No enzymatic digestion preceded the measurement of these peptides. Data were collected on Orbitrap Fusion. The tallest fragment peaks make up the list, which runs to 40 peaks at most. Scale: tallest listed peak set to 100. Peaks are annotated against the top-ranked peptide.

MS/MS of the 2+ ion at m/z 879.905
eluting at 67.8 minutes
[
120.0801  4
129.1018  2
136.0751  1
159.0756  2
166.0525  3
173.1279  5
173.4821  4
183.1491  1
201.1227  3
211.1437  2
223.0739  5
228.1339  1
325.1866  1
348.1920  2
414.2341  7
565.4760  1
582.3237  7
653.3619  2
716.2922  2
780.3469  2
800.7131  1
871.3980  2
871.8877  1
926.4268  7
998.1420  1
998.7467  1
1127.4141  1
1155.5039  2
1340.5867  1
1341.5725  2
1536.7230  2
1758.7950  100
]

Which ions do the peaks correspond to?
120.0801 is imm(F) | 136.0751 is imm(Y) | 159.0756 is y2-64 | 166.0525 is y1 | 173.1279 is a2 | 201.1227 is b2 | 223.0739 is y2 | 348.1920 is b3 | 716.2922 is y6 | 871.3980 is p-17^2 | 926.4268 is y8 | 1155.5039 is y10 | 1340.5867 is y12 | 1536.7230 is b14 | 1758.7950 is p

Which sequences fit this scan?
1) SIFAGQNDPLKDSYGM[+15.9949] | secure, 99%

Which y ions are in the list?
y1, y2, y6, y8, y10 and y12.

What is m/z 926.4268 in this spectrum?
m/z 926.4268 is y8: the last 8 residues (PLKDSYGM), charge 1+.

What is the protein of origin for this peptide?
Microtubule-associated protein 4 (MAP4, P27816), residues 163 to 178.

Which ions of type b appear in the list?
b2, b3 and b14.